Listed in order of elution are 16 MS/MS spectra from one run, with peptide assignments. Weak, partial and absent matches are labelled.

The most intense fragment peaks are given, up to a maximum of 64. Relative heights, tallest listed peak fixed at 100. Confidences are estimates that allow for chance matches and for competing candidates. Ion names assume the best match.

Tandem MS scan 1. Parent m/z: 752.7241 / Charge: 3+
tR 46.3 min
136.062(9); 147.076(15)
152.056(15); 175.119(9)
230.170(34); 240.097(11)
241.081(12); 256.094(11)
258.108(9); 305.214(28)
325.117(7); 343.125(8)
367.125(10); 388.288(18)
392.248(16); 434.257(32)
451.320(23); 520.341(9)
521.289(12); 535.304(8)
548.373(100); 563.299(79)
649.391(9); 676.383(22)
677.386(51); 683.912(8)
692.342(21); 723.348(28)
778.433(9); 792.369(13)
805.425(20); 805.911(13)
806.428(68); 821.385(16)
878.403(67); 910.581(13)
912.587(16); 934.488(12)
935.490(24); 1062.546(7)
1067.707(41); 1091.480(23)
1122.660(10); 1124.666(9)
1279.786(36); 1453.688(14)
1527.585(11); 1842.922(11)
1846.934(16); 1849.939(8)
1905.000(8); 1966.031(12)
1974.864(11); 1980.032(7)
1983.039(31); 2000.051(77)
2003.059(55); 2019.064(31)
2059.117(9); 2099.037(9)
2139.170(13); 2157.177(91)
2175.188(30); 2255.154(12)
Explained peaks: intact tag 305.214; b1 392.248; y1 451.320; b2 521.289; y2 548.373; y7 2+ 683.912; b4 723.348; b5-H3PO4 792.369; b10-H3PO4 2+ 805.911; y4 1067.707; b8-H3PO4 1091.480; y6 1279.786
Matches:
#1 [TMTpro]-SESDS[Phospho]SPDSK[TMTpro]PK[TMTpro] 0.85
#2 [TMTpro]-SESDSS[Phospho]PDSK[TMTpro]PK[TMTpro] 0.10
Protein's organism: Mus musculus

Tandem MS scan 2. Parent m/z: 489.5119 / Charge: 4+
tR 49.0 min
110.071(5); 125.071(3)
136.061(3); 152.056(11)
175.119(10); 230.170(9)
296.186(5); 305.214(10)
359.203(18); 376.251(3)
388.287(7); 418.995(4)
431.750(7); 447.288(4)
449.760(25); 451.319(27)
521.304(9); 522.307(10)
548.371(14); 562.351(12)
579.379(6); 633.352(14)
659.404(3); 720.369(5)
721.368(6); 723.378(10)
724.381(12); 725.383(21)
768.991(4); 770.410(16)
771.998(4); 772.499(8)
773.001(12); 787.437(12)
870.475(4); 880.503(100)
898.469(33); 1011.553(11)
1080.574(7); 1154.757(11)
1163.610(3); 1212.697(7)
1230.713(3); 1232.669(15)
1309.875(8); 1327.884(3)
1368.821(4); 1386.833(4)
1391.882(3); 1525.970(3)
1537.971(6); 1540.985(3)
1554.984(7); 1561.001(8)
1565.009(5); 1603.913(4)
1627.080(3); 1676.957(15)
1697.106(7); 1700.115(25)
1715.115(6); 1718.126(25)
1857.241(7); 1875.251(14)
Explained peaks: immonium H 110.071; intact tag 305.214; b1 376.251; b2 447.288; y1 451.319; y2-NH3 562.351; y2 579.379; b4 633.352; y3-NH3 659.404; b5 770.410; a6 870.475; b6 898.469; b7 1011.553; b8-H3PO4 1080.574
Matches:
#1 [TMTpro]-AAADHQLS[Phospho]TPQK[TMTpro] 0.60
#2 [TMTpro]-AAADHQLST[Phospho]PQK[TMTpro] 0.40
Protein's organism: Mus musculus

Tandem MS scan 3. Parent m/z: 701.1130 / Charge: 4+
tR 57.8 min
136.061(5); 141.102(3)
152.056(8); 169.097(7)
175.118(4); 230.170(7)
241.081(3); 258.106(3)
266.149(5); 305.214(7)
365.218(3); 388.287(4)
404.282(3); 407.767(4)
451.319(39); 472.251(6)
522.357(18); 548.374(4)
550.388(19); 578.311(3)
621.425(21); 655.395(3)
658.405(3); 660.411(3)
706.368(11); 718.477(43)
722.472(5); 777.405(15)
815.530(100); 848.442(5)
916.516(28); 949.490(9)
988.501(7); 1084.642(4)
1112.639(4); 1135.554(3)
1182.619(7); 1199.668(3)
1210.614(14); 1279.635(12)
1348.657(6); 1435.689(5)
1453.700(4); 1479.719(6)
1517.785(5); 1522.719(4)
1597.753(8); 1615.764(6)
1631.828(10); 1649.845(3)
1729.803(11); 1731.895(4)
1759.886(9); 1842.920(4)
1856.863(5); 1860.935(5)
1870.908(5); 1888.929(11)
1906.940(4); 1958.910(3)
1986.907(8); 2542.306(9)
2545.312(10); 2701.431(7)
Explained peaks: int PA-CO 141.102; int PA 169.097; int QE 258.106; int PPA 266.149; intact tag 305.214; int PPAV 365.218; b1 404.282; y1 451.319; y2 550.388; y3 621.425; y4 718.477; y5 815.530; b6-H3PO4 916.516; b8-H3PO4 1112.639; a8 1182.619; b9-H3PO4 1199.668; b8 1210.614; b9-H2O 1279.635; b11-H2O 1453.700; b13-H3PO4 1517.785; b13-H2O 1597.753; b13 1615.764; b14-H3PO4 1631.828; b14 1729.803; b15-H3PO4 1759.886; b16-H3PO4 1888.929; a16 1958.910; b16 1986.907
Matches:
#1 [TMTpro]-VSARES[Phospho]PVSSSSGNQEPPAVK[TMTpro] 0.90
#2 [TMTpro]-VS[Phospho]ARESPVSSSSGNQEPPAVK[TMTpro] 0.05
Protein's organism: Mus musculus

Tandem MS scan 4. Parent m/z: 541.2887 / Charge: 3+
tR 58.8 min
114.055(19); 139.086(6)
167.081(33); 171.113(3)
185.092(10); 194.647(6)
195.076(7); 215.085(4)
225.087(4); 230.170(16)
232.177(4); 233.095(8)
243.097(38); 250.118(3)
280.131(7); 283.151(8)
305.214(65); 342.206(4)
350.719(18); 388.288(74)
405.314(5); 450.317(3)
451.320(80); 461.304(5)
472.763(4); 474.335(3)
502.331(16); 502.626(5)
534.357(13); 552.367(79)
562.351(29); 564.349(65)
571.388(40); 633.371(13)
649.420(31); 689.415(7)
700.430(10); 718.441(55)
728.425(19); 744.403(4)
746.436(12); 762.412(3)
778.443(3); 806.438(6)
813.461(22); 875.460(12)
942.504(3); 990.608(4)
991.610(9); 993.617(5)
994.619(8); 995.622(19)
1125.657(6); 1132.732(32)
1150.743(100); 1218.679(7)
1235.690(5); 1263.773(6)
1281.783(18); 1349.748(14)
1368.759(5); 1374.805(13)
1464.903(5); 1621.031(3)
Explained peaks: b1 114.055; b2-H2O 225.087; b2 243.097; intact tag 305.214; y1 451.320; y2-H2O 534.357; y2 552.367; y3 649.420; y4-H3PO4 718.441; a4 778.443; b4 806.438; b5-H3PO4 875.460; y5-H3PO4 1150.743; y6-H3PO4 1281.783
Matches:
#1 [Acetyl]-AEMK[TMTpro]S[Phospho]PTK[TMTpro] 0.99
Protein's organism: Mus musculus

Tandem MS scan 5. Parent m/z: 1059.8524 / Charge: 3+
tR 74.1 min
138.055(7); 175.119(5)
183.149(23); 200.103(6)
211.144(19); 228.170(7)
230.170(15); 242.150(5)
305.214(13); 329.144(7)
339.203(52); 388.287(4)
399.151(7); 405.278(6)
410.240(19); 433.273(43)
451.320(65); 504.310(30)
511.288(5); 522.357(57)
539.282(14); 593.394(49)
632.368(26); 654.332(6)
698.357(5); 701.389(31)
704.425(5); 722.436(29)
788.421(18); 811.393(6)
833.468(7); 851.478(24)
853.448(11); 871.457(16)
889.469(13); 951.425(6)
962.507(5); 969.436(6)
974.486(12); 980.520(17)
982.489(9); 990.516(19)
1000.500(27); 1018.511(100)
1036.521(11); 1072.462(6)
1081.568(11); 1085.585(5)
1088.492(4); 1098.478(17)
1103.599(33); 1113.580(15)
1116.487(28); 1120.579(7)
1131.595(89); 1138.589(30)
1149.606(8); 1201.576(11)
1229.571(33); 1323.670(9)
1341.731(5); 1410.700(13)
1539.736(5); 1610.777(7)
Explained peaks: int IP-CO 183.149; int AQ 200.103; int IP 211.144; int LQ 242.150; intact tag 305.214; int QAE 329.144; int PLQ 339.203; a1 405.278; int PLQA 410.240; b1 433.273; y1 451.320; b2 504.310; y2 522.357; int PLQAE 539.282; y3 593.394; b3 632.368; b4-H3PO4 701.389; y4-H2O 704.425; y4 722.436; b5-H3PO4 788.421; y5-H2O 833.468; y5 851.478; b6-H3PO4 889.469; y6-H2O 962.507; b6-H2O 969.436; y6 980.520; b7-H3PO4 1018.511; y7 1081.568; a7 1088.492; b7-H2O 1098.478; b7 1116.487; y8-H2O 1120.579; b8-H3PO4 1131.595; y8 1138.589; a8 1201.576; b8 1229.571; y10 1323.670; b10-H3PO4 1341.731; y11 1410.700; y12 1539.736; y13 1610.777
Matches:
#1 [TMTpro]-QAQS[Phospho]STEIPLQAESGQGTEEEAAK[TMTpro] 0.85
#2 [TMTpro]-QAQSS[Phospho]TEIPLQAESGQGTEEEAAK[TMTpro] 0.10
Protein's organism: Mus musculus

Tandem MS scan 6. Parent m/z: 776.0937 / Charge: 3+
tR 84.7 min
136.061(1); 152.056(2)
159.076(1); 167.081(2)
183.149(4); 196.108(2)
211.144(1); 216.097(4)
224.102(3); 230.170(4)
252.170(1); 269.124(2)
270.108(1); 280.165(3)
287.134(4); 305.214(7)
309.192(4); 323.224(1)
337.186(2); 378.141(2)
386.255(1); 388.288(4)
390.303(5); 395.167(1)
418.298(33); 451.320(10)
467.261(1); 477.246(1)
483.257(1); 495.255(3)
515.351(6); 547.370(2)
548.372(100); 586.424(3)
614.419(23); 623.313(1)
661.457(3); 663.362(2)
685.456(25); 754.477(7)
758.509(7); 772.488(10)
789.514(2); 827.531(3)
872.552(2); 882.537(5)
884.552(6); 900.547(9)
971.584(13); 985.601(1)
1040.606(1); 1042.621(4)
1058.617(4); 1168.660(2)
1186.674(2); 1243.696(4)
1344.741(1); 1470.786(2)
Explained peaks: int AS 159.076; int PI-CO 183.149; int PI 211.144; int SQ 216.097; int ASQ-H2O 269.124; int ASQ 287.134; intact tag 305.214; int S[Phospho]PI 378.141; a1 390.303; b1 418.298; y1 451.320; y6-NH3 2+ 483.257; b2 515.351; y2 548.372; a3 586.424; b3 614.419; y3 661.457; b4 685.456; b5-H2O 754.477; y4 758.509; b5 772.488; y5-H3PO4 827.531; a6 872.552; b6-H2O 882.537; y6-H3PO4 884.552; b6 900.547; b7 971.584; y7-H3PO4 985.601; b8-H2O 1040.606; y8-H3PO4 1042.621; b8 1058.617; b9-H2O 1168.660; b9 1186.674; b10 1243.696; b11 1344.741; b13-H3PO4 1470.786
Matches:
#1 [TMTpro]-LPVASQASQGTGS[Phospho]PIPK[TMTpro] 0.99
Protein's organism: Mus musculus

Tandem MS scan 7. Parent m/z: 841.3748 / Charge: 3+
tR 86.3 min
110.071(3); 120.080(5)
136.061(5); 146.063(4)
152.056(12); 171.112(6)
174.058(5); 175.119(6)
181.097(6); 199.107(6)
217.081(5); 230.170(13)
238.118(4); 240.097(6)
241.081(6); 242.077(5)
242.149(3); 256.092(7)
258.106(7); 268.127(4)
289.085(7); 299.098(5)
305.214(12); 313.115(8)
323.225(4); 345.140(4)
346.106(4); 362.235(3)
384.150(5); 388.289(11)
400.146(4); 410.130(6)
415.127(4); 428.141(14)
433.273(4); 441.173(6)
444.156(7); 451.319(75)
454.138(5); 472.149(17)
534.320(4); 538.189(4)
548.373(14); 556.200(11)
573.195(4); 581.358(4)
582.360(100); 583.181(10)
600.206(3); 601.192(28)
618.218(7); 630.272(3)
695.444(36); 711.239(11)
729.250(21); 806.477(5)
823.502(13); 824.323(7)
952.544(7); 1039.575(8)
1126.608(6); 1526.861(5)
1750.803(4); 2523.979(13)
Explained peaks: a1 146.063; int LG 171.112; b1 174.058; int PT-H2O 181.097; int PT 199.107; int SE 217.081; int EQ-H2O 240.097; int QL 242.149; int EQ 258.106; b2 289.085; intact tag 305.214; int SEQ 345.140; b3 346.106; b4-H3PO4 415.127; y1 451.319; b5-H3PO4 472.149; y2 582.360; b6-H3PO4 601.192; int PTSSEQ 630.272; y3 695.444; b7-H3PO4 729.250; y4-NH3 806.477; y4 823.502; y5 952.544; y6 1039.575; y7 1126.608
Matches:
#1 [Acetyl]-MDGS[Phospho]GEQLGSGGPTSSEQIMK[TMTpro] 0.95

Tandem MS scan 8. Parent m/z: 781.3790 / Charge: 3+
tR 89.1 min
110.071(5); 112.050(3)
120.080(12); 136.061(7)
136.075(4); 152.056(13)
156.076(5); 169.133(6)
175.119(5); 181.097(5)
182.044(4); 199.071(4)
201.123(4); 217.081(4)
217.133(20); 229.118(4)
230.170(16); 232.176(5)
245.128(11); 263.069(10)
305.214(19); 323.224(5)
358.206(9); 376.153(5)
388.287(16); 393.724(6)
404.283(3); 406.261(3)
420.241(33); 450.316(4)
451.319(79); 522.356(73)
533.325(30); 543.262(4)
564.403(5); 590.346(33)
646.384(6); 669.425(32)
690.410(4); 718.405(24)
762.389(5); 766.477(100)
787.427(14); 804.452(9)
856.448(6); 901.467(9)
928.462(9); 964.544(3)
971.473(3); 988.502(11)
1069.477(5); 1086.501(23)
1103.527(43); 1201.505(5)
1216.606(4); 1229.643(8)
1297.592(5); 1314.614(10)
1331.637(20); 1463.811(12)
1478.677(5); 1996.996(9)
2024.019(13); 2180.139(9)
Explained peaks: immonium F 120.080; int DL-CO 201.123; int PF-CO 217.133; int DL 229.118; int PF 245.128; int DM[Oxidation] 263.069; intact tag 305.214; int LDM[Oxidation] 376.153; b1 420.241; y1 451.319; y2 522.356; b2 533.325; b3 590.346; y3 669.425; a4 690.410; b4 718.405; y4 766.477; b5-H3PO4 787.427; b6-H3PO4 901.467; y6-CH4SO 964.544; b7-H3PO4 988.502; b8-H3PO4 1103.527; b8 1201.505; b9-H3PO4 1216.606; b10-H3PO4 1331.637; b11-H3PO4 1478.677
Matches:
#1 [TMTpro]-DLGQS[Phospho]NSDLDM[Oxidation]PFAK[TMTpro] 0.80
#2 [TMTpro]-DLGQSNS[Phospho]DLDM[Oxidation]PFAK[TMTpro] 0.15
Protein's organism: Mus musculus

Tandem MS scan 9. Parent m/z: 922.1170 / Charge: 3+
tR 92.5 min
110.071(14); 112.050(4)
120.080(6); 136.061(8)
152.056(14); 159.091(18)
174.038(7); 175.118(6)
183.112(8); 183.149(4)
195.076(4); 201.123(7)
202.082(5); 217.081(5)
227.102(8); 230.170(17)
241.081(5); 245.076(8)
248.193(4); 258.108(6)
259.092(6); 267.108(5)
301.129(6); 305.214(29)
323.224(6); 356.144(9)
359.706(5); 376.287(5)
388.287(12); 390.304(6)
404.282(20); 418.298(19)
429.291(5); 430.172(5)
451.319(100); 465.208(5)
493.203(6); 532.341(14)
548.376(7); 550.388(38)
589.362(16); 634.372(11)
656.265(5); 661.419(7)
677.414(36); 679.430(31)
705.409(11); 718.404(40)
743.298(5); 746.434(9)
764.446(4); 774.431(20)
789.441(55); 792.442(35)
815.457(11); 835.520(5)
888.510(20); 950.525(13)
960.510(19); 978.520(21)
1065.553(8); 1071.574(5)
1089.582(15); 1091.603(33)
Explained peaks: immonium H 110.071; immonium W 159.091; intact tag 305.214; int PEE 356.144; a1 390.304; b1 418.298; int EHY 430.172; y1 451.319; int PEEH 493.203; b3 634.372; int PEEHY 656.265; y3 677.414; b4 705.409; y4-H2O 746.434; y4 764.446; b5-H2O 774.431; b5 792.442; a6 950.525; b6-H2O 960.510; b6 978.520; b7 1091.603
Matches:
#1 [TMTpro]-ISEASWLPEEHYS[Phospho]SSPEK[TMTpro] 0.40
#2 [TMTpro]-ISEASWLPEEHYSS[Phospho]SPEK[TMTpro] 0.25
#3 [TMTpro]-ISEASWLPEEHY[Phospho]SSSPEK[TMTpro] 0.20
#4 [TMTpro]-ISEASWLPEEHYSSS[Phospho]PEK[TMTpro] 0.10
Protein's organism: Mus musculus

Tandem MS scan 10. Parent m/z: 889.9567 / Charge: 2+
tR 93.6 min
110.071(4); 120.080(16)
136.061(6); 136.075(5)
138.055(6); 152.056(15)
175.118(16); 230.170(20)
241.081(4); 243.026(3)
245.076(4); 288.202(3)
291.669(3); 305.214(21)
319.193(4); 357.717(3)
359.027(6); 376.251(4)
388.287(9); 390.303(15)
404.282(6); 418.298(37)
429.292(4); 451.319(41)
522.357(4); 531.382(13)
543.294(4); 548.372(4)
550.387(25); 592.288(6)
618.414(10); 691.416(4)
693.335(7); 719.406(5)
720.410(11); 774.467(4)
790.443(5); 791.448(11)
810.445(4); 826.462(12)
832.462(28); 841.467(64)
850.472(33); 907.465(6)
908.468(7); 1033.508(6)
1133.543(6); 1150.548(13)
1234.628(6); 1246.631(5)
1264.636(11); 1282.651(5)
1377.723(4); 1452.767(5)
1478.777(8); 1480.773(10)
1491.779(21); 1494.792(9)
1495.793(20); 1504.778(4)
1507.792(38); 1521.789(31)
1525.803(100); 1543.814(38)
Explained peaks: y1 175.118; y2 288.202; intact tag 305.214; a1 390.303; b1 418.298; b2 531.382; y5 592.288; b3 618.414; y6 693.335; b5-H3PO4 774.467; y8 907.465; y11-H3PO4 1150.548
Matches:
#1 [TMTpro]-LLSS[Phospho]SLTTGC[Carbamidomethyl]SLR 0.50
#2 [TMTpro]-LLSSS[Phospho]LTTGC[Carbamidomethyl]SLR 0.45
Protein's organism: Mus musculus

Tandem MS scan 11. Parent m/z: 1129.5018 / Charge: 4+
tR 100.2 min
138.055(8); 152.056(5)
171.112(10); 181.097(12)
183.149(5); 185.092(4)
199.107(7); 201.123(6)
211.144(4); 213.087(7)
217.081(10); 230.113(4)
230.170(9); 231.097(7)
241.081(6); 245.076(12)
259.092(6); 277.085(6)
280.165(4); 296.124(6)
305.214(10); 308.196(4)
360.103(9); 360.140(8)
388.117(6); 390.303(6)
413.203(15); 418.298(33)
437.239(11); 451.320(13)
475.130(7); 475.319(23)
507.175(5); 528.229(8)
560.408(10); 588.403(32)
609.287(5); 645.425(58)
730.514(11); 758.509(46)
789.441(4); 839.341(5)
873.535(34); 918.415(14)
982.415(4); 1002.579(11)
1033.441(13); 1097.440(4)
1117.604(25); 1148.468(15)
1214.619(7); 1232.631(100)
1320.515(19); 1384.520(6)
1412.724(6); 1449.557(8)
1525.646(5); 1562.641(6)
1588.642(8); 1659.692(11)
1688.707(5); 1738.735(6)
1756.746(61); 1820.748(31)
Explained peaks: int GL 171.112; int PT-H2O 181.097; int PL-CO 183.149; int DP-CO 185.092; int PT 199.107; int TV 201.123; int PL 211.144; int DP 213.087; int DT 217.081; int SAA 230.113; int TE 231.097; int EE-H2O 241.081; int DE 245.076; int EE 259.092; int EM[Oxidation] 277.085; intact tag 305.214; int PPL 308.196; int DED 360.103; int TEE 360.140; a1 390.303; int DPTV 413.203; b1 418.298; int PPLE 437.239; int DEDD 475.130; b2 475.319; int TEEM[Oxidation] 507.175; int PTVDD 528.229; a3 560.408; b3 588.403; int PPLEGD 609.287; b4 645.425; a5 730.514; b5 758.509; b6 873.535; y8-CH4SO 918.415; y8 982.415; b7 1002.579; y9-CH4SO 1033.441; y9 1097.440; b8 1117.604; y10-CH4SO 1148.468; b9-H2O 1214.619; b9 1232.631; y12-CH4SO 1320.515; y12 1384.520; b11-H2O 1412.724; y13-CH4SO 1449.557; y14-CH4SO 1562.641; y15-CH4SO 1659.692; y16-CH4SO 1756.746; y16 1820.748
Matches:
#1 [TMTpro]-LGLGIDEDDPTVDDTSAAVTEEM[Oxidation]PPLEGDDDTSRM[Oxidation]EEVD 0.90
Protein's organism: Mus musculus

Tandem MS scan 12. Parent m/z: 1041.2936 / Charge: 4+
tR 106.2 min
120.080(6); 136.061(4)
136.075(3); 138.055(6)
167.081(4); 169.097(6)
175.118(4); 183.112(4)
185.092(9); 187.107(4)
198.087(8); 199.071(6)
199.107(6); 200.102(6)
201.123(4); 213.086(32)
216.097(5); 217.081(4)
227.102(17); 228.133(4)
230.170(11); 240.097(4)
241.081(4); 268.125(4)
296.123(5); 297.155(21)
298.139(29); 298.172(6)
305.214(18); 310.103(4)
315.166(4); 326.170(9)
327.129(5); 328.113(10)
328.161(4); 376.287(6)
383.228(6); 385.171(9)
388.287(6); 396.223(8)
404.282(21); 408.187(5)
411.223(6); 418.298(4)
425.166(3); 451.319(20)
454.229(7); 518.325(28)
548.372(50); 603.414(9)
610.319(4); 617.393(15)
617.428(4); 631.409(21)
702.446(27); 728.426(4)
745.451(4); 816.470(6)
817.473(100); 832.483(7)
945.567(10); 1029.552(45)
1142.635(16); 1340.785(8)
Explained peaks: int SP-H2O 167.081; int PA 169.097; int LS-H2O 183.112; int SP 185.092; int VS 187.107; int QS-H2O 198.087; int SE-H2O 199.071; int PE-CO 199.107; int AQ 200.102; int LS 201.123; int DP 213.086; int QS 216.097; int SE 217.081; int PE 227.102; int NI 228.133; int QPA 297.155; int PEA 298.139; intact tag 305.214; int SVQ 315.166; int PDI 326.170; int DPD 328.113; int AQQ 328.161; a1 376.287; int SPEA 385.171; int PAQV 396.223; b1 404.282; int PEAI 411.223; y1 451.319; int PDIQ 454.229; b2 518.325; y2 548.372; a3 603.414; int PEAIAQ 610.319; y3-H3PO4 617.393; b3 631.409; b4 702.446; y4-H3PO4 745.451; b5 817.473; y5-H3PO4 832.483; y6-H3PO4 945.567; b7 1029.552; b8 1142.635; y10-H3PO4 1340.785
Matches:
#1 [TMTpro]-VNIADPDIQSEVSVQSPEAIAQQPAQVLSQS[Phospho]PK[TMTpro] 0.90
Protein's organism: Mus musculus

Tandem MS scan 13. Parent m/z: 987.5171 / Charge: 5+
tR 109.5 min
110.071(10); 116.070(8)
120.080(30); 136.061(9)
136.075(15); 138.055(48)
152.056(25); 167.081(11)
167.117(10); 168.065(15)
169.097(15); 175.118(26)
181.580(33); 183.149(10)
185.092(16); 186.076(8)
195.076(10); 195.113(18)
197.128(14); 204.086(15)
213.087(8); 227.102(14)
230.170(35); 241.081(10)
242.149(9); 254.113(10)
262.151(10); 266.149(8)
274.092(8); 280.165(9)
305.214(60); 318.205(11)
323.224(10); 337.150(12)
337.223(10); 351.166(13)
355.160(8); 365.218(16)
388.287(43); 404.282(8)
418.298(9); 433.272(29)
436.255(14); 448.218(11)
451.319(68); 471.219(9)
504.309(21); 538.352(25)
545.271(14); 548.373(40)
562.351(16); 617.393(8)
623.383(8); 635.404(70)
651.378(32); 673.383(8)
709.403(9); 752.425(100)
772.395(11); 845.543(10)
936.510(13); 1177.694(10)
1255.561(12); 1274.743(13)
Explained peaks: immonium F 120.080; int AVA 242.149; int PPA 266.149; intact tag 305.214; y3 2+ 318.205; int PPAV 365.218; b1 433.272; int PPAVA 436.255; y1 451.319; b2 504.309; y2 538.352; y3-H2O 617.393; a3 623.383; y3 635.404; b3 651.378; b4 752.425; y5 845.543; b6 936.510
Matches:
#1 [TMTpro]-QAFTPSSTM[Oxidation]MEVFLQEK[TMTpro]PPAVATSTAAPPPPSS[Phospho]PLPSK[TMTpro] 0.25
#2 [TMTpro]-QAFTPSS[Phospho]TM[Oxidation]MEVFLQEK[TMTpro]PPAVATSTAAPPPPSSPLPSK[TMTpro] 0.15
#3 [TMTpro]-QAFTPSST[Phospho]M[Oxidation]MEVFLQEK[TMTpro]PPAVATSTAAPPPPSSPLPSK[TMTpro] 0.05

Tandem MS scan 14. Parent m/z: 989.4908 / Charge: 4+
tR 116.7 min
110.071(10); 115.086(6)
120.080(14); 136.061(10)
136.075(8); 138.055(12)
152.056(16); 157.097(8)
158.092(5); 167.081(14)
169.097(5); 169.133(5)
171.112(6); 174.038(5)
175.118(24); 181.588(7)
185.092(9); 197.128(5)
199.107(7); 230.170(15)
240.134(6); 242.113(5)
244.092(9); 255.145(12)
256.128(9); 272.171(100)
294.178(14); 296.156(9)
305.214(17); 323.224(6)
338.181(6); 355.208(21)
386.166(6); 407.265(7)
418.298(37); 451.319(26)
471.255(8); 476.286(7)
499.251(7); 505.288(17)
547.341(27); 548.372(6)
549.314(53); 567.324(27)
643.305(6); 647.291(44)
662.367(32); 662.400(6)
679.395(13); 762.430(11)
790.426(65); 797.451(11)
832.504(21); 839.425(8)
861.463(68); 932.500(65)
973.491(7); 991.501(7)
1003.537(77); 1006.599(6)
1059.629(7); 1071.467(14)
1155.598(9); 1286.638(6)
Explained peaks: int GV 157.097; y1-NH3 158.092; int PS-H2O 167.081; int AP 169.097; int GL 171.112; y1 175.118; int PS 185.092; int TP 199.107; int AAP 240.134; int DQ 244.092; y2-NH3 255.145; int PSA 256.128; y2 272.171; intact tag 305.214; y3-H3PO4 355.208; int DQAA 386.166; b1 418.298; b2 547.341; y5-H3PO4 549.314; y5 647.291; b3 662.367; y6-H3PO4 662.400; a4 762.430; b4 790.426; y8-H3PO4 832.504; b5 861.463; b6 932.500; b7 1003.537; y11-H3PO4 1059.629
Matches:
#1 [TMTpro]-LEDQAAAPS[Phospho]SGGLGSLTPSAAGSTSSLAGVGLLPPT[Phospho]PR 0.20
#2 [TMTpro]-LEDQAAAPSSGGLGSLT[Phospho]PSAAGSTSSLAGVGLLPPT[Phospho]PR 0.15
#3 [TMTpro]-LEDQAAAPSS[Phospho]GGLGSLTPSAAGSTSSLAGVGLLPPT[Phospho]PR 0.15
#4 [TMTpro]-LEDQAAAPSSGGLGS[Phospho]LTPSAAGSTSSLAGVGLLPPT[Phospho]PR 0.10

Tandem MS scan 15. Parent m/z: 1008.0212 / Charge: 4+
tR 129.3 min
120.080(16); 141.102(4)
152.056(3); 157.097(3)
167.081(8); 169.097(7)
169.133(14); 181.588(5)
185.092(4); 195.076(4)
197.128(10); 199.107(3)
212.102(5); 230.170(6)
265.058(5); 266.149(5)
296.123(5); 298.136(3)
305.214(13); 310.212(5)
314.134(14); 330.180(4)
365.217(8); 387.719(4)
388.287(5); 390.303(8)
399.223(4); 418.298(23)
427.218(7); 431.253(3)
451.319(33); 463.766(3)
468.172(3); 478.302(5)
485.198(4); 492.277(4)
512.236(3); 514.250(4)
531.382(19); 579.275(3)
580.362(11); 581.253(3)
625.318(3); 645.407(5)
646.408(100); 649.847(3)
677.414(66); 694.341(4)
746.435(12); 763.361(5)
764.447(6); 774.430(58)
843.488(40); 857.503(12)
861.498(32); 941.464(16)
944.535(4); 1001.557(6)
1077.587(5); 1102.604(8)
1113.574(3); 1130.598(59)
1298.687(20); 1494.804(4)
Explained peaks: immonium F 120.080; int PA-CO 141.102; int SP-CO 157.097; int SP-H2O 167.081; int PA 169.097; int PV-CO 169.133; int SP 185.092; int PV 197.128; int PT 199.107; int PN 212.102; int PS[Phospho] 265.058; int PAP 266.149; int PTD-H2O 296.123; intact tag 305.214; int PVL 310.212; int PTD 314.134; int PAPV 365.217; a1 390.303; b1 418.298; int PTDL 427.218; y1 451.319; int PAPVL 478.302; int PNSGE 485.198; int PTPTD 512.236; int PTDLS 514.250; b2 531.382; y7-H2O 2+ 579.275; y2 580.362; int PTPTDL 625.318; b3 646.408; y3 677.414; y4-H3PO4 746.435; y5-H3PO4 843.488; b5 857.503; y5 941.464; b6 944.535; b7 1001.557; y7-H3PO4 1077.587; a8 1102.604; b8-NH3 1113.574; b8 1130.598; b10 1298.687; b12 1494.804
Matches:
#1 [TMTpro]-ILDPNSGEPAPVLSSPTPTDLSTFLSFPS[Phospho]PEK[TMTpro] 0.55
#2 [TMTpro]-ILDPNSGEPAPVLSSPTPTDLSTFLS[Phospho]FPSPEK[TMTpro] 0.25

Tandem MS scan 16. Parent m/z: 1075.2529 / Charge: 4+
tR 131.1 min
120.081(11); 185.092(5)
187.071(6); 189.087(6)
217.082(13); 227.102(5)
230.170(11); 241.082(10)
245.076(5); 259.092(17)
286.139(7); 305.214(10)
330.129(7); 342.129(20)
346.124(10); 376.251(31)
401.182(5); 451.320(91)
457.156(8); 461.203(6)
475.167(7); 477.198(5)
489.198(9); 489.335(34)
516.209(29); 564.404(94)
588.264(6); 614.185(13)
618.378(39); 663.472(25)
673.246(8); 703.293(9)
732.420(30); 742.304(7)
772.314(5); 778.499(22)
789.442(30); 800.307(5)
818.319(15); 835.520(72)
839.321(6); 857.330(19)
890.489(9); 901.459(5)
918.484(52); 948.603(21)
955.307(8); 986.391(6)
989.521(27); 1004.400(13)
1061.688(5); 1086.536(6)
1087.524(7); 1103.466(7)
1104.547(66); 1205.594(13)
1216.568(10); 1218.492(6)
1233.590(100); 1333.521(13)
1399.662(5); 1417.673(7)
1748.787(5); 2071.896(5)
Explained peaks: immonium F 120.081; int PS 185.092; int GE 187.071; int SE-CO 189.087; int SE 217.082; int EP 227.102; int EE-H2O 241.082; int DE 245.076; int EE 259.092; int LGD 286.139; intact tag 305.214; int VDD 330.129; int DEP 342.129; int SEE 346.124; b1 376.251; y1 451.320; int DPED 457.156; int EPSF 461.203; int SEEE 475.167; int DFVD 477.198; int PEDF 489.198; b2 489.335; y2 564.404; int PEDFV 588.264; int PSFS[Phospho]D 614.185; b3 618.378; y3 663.472; int PEDFVD 703.293; b4 732.420; y4 778.499; b5 789.442; y5 835.520; a6 890.489; b6-NH3 901.459; b6 918.484; y6 948.603; b7 989.521; y7 1061.688; b8-H2O 1086.536; b8-NH3 1087.524; b8 1104.547; a9 1205.594; b9-NH3 1216.568; b9 1233.590; b11-H2O 1399.662; b11 1417.673; b14-H3PO4 1748.787
Matches:
#1 [TMTpro]-ALENGEADEPSFS[Phospho]DPEDFVDDVSEEELLGDVLK[TMTpro] 0.65
#2 [TMTpro]-ALENGEADEPSFSDPEDFVDDVS[Phospho]EEELLGDVLK[TMTpro] 0.25
#3 [TMTpro]-ALENGEADEPS[Phospho]FSDPEDFVDDVSEEELLGDVLK[TMTpro] 0.05
Protein's organism: Mus musculus

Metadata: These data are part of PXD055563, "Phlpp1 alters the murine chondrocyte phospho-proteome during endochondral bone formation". Origin (species): Mus musculus. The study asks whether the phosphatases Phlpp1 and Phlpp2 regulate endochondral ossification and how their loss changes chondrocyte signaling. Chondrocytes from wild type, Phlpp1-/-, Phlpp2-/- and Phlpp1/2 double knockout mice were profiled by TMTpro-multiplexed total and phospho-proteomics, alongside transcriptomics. Cleavage enzyme: trypsin. The instrument used was Orbitrap Fusion Lumos.